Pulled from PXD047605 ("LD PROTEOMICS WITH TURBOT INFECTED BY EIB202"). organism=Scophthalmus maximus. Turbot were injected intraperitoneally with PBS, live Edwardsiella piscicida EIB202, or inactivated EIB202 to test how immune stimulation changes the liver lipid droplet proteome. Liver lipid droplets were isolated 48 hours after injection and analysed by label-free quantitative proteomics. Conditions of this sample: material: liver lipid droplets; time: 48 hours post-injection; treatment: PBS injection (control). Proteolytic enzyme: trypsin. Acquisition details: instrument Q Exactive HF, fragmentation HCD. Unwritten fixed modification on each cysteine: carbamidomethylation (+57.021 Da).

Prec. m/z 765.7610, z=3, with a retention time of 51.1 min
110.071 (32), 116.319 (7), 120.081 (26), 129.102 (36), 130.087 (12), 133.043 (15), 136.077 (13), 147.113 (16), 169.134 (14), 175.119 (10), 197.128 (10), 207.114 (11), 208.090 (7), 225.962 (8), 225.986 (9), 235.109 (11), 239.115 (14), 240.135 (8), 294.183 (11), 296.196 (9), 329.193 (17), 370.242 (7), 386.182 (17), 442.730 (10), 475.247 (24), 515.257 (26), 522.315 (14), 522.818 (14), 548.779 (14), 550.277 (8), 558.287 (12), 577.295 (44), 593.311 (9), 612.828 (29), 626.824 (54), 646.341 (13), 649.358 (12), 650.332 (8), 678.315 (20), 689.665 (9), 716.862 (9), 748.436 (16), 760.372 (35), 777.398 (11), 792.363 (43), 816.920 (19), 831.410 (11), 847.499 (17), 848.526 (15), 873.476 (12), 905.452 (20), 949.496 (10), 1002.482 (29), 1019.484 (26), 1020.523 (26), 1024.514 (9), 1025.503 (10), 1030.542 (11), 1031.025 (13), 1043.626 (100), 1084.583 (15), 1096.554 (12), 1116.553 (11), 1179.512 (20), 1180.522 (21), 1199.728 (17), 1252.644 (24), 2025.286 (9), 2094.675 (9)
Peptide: KQIENAQHFGVPVVVAVNAFK 99%
PTMs: none
Elemental formula: C106H167N29O28
Precursor mass error: +3.3 ppm
Bond coverage: 11 of 20
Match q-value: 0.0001
Observed mass: 2294.261 Da
Identified fragments:
1043.626 y10
626.824 b11^2+
577.295 b10^2+
129.102 y1-H2O
110.071 H immonium
120.081 b2-H2O^2+
1252.644 b11
475.247 b8^2+
847.499 y8
1199.728 y12
147.113 y1
748.436 y7
548.779 b9^2+
522.818 y10^2+ isotope
522.315 y10^2+
130.087 y1-NH3
1096.554 b9
649.358 y6
294.183 y2
949.496 b8
296.196 internal VPV
240.135 y4^2+
370.242 b3
Probably mixed in: THFFLNAGNLCNLNYGEGPR [z=3] - y1 175.119, b2 239.115, y3 329.193, b3 386.182, y5 515.257, y7 792.363, b7 831.410, y8 905.452, b9 1002.482, y9 1019.484